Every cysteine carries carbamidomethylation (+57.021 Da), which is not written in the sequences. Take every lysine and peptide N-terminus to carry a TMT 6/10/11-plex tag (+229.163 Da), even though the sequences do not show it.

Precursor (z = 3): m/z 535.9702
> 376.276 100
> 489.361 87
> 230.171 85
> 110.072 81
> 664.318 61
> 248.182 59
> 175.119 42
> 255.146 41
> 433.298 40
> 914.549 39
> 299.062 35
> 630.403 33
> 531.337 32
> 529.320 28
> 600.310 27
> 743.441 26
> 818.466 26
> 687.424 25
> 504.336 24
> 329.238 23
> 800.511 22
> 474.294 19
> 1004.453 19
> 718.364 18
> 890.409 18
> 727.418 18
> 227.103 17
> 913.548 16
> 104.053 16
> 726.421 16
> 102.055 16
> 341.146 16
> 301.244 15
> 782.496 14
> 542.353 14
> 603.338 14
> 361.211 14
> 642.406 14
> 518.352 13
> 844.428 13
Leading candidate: M[+15.9949]ATDPENIIK
Certainty: 99%
Chemical formula: C64[13C]8H122N14[15N]2O22S | Precursor mass error: +2.4 ppm | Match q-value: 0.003 | Protein's organism: Rattus norvegicus | Neutral mass: 1604.889 Da | Residues the ladder does not order: M1-D4, P5-E6
Interpreted peaks:
y1: 376.28
y2: 489.36
b4: 664.32
b6: 890.41
b7: 1004.45
internal PEN: 341.15
imm E: 102.06
imm M: 104.05
intact tag: 230.17

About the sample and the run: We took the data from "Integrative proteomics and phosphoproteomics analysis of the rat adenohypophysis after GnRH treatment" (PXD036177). The origin of the sample is Rattus norvegicus. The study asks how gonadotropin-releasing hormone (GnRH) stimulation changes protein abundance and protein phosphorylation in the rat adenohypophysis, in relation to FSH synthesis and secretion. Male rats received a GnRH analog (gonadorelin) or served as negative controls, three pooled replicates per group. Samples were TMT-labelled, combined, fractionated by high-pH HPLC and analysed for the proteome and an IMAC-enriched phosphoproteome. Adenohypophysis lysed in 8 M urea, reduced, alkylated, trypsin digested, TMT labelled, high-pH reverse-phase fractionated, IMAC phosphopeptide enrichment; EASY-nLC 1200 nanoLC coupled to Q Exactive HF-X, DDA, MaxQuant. Sample conditions: material: adenohypophysis; multiplexed conditions: negative control and GnRH (gonadorelin) treated. The digest was prepared with trypsin. The data were collected using HCD fragmentation.